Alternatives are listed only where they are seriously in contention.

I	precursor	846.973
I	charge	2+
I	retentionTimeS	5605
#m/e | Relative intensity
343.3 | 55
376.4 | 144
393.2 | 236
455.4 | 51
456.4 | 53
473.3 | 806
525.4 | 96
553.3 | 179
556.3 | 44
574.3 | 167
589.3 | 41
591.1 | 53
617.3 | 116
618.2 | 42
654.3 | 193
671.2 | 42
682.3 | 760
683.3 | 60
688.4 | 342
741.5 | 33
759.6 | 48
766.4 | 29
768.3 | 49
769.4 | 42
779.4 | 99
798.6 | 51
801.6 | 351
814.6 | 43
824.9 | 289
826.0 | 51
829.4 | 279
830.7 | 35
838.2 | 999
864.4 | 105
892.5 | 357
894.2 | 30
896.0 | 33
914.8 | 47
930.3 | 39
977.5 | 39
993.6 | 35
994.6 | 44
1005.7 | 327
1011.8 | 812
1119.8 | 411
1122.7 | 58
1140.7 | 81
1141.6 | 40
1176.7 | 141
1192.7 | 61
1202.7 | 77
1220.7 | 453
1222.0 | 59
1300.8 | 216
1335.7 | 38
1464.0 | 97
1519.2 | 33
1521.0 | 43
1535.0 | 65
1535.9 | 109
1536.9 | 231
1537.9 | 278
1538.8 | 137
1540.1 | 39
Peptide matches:
#1 [+229.1629]-YC[+57.0215]EPILNTPK[+229.1629], 99%
PTMs: a TMT 6/10/11-plex tag on the N-terminus, carbamidomethylation on C2 and a TMT 6/10/11-plex tag on K10; Share of listed intensity explained: 74%; Bond coverage: 9 of 9; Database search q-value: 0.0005; From protein: 97 kDa heat shock protein (PAPYR_1497, A0ABQ8UTH8); Observed mass: 1691.931 Da; Stretches of unproven order: none
Ion assignments: y1 (376.4), b1 (393.2), y2-H2O (455.4), y2-NH3 (456.4), y2 (473.3), a2 (525.4), b2 (553.3), y3-H2O (556.3), y3 (574.3), a3 (654.3), b3 (682.3), b3+i (683.3), y4 (688.4), b4 (779.4), y5 (801.6), parent-H2O²⁺ (838.2), a5 (864.4), b5 (892.5), y6 (914.8), a6 (977.5), y7-H2O (993.6), y7-NH3 (994.6), b6 (1005.7), y7 (1011.8), b7 (1119.8), y8-H2O (1122.7), y8 (1140.7), y8+i (1141.6), a8 (1192.7), b8-H2O (1202.7), b8 (1220.7), y9 (1300.8)

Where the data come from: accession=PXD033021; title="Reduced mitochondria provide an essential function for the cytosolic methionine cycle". Sample source (organism): Paratrimastix pyriformis. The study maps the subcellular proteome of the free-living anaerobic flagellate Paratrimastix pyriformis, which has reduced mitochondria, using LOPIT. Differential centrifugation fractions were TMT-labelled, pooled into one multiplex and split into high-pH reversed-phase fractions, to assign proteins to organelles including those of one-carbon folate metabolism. Differential centrifugation fractions (9 pellets plus cytosol); SP3 trypsin digestion; TMT10plex labelling; pooled and high-pH reversed-phase fractionated into 8 fractions; nanoLC on 50 cm EASY-Spray column, Orbitrap Fusion SPS-MS3. The sample: material: cells; tmt channels: differential centrifugation subcellular fractions (LOPIT). Protease used: trypsin. Instrument = Orbitrap Fusion; fragmentation = CID. Fragment masses are of low resolution, good to about 0.5 m/z.